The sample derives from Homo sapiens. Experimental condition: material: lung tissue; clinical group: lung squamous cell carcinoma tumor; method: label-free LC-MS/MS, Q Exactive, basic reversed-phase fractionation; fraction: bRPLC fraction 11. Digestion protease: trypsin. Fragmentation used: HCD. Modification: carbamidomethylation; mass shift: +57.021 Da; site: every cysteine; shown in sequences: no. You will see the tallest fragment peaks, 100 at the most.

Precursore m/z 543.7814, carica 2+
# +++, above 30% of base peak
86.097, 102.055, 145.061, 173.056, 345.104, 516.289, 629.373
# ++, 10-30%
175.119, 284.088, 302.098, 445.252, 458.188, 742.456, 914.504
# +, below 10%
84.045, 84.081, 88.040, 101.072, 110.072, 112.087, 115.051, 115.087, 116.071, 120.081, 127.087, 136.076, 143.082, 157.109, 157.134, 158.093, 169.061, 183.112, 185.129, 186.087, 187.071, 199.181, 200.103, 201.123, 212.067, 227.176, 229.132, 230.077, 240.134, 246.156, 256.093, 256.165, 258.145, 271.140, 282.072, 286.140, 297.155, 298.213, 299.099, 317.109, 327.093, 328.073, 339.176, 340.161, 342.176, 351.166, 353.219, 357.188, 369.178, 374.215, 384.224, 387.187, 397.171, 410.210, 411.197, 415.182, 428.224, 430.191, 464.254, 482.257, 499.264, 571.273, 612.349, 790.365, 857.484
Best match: [Carbamyl]-EGDLIAAQAR
Assignment confidence: confident, 99%
Modified residues: carbamylation on the N-terminus
Chemical formula: C44H75N15O17
Intensity explained: 88%
Species: Homo sapiens
Order taken from the database: none
Assignments: Imm-E-18 at 84.05, Imm-L/I at 86.10, Imm-D at 88.04, Imm-Q at 101.07, Imm-E at 102.06, Imm-R-17 at 112.09, int. AA-28 at 115.09, int. AA at 143.08, a1 at 145.06, y1-18 at 157.11, int. IA-28 at 157.13, y1-17 at 158.09, b1 at 173.06, y1 at 175.12, int. IA at 185.13, int. LI-28 at 199.18, int. AQ at 200.10, b2-18 at 212.07, int. LI at 227.18, y2-17 at 229.13, b2 at 230.08, y2 at 246.16, int. IAA at 256.17, int. AAQ at 271.14, int. GDL at 286.14, int. LIA at 298.21, a3 at 317.11, b3-18 at 327.09, int. AAQA at 342.18, b3 at 345.10, y3-17 at 357.19, y3 at 374.22, int. IAAQ at 384.22, y4-17 at 428.22, a4 at 430.19, y4 at 445.25, b4 at 458.19, y5-17 at 499.26, y5 at 516.29, b5 at 571.27, y6-17 at 612.35, y6 at 629.37, y7 at 742.46, y8 at 857.48, y9 at 914.50